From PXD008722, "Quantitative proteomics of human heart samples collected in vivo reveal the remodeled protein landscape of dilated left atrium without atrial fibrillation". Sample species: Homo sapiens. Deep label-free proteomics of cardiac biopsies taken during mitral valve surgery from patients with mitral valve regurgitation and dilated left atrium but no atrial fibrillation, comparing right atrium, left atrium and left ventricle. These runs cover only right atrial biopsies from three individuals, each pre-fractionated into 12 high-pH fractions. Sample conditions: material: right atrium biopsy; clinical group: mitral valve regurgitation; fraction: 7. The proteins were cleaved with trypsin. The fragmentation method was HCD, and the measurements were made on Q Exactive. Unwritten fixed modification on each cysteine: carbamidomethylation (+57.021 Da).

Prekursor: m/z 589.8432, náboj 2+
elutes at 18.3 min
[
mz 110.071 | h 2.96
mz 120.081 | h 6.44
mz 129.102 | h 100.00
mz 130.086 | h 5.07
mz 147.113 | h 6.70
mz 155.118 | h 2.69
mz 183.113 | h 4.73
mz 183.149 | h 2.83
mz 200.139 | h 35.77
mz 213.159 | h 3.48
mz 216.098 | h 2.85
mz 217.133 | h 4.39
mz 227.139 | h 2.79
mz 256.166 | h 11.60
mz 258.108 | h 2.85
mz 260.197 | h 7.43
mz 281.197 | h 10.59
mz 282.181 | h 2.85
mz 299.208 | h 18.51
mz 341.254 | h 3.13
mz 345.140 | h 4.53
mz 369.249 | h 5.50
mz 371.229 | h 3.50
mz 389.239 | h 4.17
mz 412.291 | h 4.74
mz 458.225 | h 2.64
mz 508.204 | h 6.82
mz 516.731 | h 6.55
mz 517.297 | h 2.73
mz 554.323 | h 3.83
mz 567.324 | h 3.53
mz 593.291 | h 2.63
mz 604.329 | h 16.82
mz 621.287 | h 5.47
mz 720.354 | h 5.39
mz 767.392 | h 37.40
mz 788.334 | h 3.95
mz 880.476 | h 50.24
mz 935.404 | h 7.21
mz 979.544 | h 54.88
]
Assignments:
- 129.102: y_1-H2O
- 130.086: y_1-NH3
- 147.113: y_1
- 183.113: b_2-NH3
- 200.139: b_2
- 213.159: internal VI
- 216.098: internal SQ
- 258.108: internal QE
- 260.197: y_2
- 281.197: b_3-H2O
- 282.181: b_3-NH3
- 299.208: b_3
- 341.254: internal KVI
- 345.140: internal SQE
- 371.229: y_3-H2O
- 389.239: y_3
- 412.291: b_4
- 458.225: internal SQEL
- 508.204: internal YSQE
- 517.297: y_4
- 554.323: y_9++
- 604.329: y_5
- 767.392: y_6
- 880.476: y_7
- 979.544: y_8
Rank 1: AKVIYSQELK - confident, 99%
Modified residues: none
Formula: C54H91N13O16
Error: +1.0 ppm
Intensity explained: 84%
Cleavages seen: 9 of 9
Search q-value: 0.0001
Protein: F-box only protein 40 (FBXO40, Q9UH90)
Location: 532-541
Protein's organism: Homo sapiens